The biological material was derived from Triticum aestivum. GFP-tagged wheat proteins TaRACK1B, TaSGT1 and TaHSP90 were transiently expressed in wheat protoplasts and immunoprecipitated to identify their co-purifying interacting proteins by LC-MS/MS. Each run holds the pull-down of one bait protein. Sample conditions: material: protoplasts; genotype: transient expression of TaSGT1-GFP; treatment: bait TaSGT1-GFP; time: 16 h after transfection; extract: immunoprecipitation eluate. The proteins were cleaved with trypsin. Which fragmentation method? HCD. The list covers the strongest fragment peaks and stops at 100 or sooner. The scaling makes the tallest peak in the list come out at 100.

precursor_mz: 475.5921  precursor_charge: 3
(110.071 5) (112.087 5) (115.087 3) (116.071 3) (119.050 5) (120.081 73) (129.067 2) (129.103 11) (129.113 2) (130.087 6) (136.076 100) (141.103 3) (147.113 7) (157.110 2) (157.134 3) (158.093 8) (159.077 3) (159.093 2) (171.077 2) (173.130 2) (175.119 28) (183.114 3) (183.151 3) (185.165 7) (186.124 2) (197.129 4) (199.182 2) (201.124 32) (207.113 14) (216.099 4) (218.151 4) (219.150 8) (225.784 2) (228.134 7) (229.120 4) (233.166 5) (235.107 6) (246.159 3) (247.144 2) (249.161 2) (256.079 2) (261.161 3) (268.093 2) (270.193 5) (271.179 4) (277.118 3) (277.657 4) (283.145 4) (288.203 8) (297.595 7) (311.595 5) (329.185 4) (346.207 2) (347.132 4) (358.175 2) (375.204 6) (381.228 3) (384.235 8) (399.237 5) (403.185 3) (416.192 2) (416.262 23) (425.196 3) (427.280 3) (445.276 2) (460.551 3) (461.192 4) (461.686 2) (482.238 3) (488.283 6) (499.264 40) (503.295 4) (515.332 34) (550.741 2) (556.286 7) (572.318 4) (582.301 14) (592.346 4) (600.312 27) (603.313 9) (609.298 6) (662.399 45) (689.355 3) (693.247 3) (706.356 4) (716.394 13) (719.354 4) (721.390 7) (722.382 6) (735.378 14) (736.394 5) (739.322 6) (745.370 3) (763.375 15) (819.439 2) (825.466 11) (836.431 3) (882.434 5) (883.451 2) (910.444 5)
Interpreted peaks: 175.119 -> y1 +R, 288.203 -> y2 +I, 416.262 -> y3 +Q, 515.332 -> y4 +V, 662.399 -> y5 +F, 825.466 -> y6 +Y, 270.193 -> b2 +RI, 384.235 -> b3 +N, 499.264 -> b4 +D, 600.312 -> b5 +T, 763.375 -> b6 +Y, 910.444 -> b7 +F, 157.110 -> y1-H2O, 158.093 -> y1-NH3, 271.179 -> y2-NH3, 399.237 -> y3-NH3, 482.238 -> b4-NH3, 582.301 -> b5-H2O, 745.370 -> b6-H2O, 129.113 -> a1, 572.318 -> a5, 735.378 -> a6, 219.150 -> int. FV-CO, 228.134 -> int. IN, 247.144 -> int. FV, 375.204 -> int. FVQ, 112.087 -> Imm-R-NH3, 120.081 -> Imm-F, 136.076 -> Imm-Y
First choice: RINDTYFVQIR [almost certain, 99%]
Elemental formula: C64H101N19O18
Calculated monoisotopic mass: 1423.7572 Da
Backbone bonds with an ion: 9 of 10
Measured neutral mass: 1423.754 Da